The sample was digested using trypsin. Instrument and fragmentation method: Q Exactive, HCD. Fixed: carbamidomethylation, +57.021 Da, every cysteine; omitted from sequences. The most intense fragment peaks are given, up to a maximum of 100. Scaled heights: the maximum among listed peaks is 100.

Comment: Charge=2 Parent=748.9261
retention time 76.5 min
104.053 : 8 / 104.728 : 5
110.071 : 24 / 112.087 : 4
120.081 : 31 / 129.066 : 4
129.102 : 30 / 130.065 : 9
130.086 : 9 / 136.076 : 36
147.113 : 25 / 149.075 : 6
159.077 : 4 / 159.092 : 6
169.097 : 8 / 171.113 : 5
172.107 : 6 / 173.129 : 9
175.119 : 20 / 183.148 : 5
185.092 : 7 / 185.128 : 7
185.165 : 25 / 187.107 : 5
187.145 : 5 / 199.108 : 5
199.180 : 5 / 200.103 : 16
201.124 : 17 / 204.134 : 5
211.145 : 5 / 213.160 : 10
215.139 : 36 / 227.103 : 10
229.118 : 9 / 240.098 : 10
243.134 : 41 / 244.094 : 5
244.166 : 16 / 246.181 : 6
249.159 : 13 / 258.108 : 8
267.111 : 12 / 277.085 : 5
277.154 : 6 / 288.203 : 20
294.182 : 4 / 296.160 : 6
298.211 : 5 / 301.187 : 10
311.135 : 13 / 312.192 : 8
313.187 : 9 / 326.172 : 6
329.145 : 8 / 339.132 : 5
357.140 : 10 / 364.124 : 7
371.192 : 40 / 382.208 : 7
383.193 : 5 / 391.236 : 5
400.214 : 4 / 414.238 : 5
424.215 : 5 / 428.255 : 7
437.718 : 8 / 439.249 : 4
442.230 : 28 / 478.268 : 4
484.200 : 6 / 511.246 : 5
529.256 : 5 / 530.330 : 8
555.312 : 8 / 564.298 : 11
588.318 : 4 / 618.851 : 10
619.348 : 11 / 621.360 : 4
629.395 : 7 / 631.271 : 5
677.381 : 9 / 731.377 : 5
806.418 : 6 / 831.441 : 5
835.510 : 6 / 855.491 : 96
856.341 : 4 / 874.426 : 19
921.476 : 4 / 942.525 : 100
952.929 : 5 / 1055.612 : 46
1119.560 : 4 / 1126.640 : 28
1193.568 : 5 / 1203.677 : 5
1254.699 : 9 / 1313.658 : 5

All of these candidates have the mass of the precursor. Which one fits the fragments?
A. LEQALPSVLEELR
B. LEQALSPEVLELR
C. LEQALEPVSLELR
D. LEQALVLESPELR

B, sequence LEQALSPEVLELR.

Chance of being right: 99%
Fragment ions:
  112.09 immonium R-NH3
  172.11 QA-CO internal
  173.13 LS-CO internal
  175.12 y1
  185.09 SP internal
  185.13 AL internal
  185.17 VL-CO internal
  199.11 PE-CO internal
  200.10 QA internal
  201.12 LS internal
  213.16 VL internal
  215.14 a2
  227.10 PE internal
  229.12 EV internal
  240.10 EQ-H2O internal
  243.13 b2
  258.11 EQ internal
  288.20 y2
  311.14 EQA-H2O internal
  313.19 QAL internal
  326.17 PEV internal
  329.15 EQA internal
  371.19 b3
  400.21 y3-NH3
  424.22 b4-H2O
  428.26 y7 2+
  442.23 b4
  530.33 y4
  555.31 b5
  618.85 y11-H2O 2+
  619.35 y11-NH3 2+
  629.40 y5
  855.49 y7
  942.53 y8
  1055.61 y9
  1126.64 y10
  1254.70 y11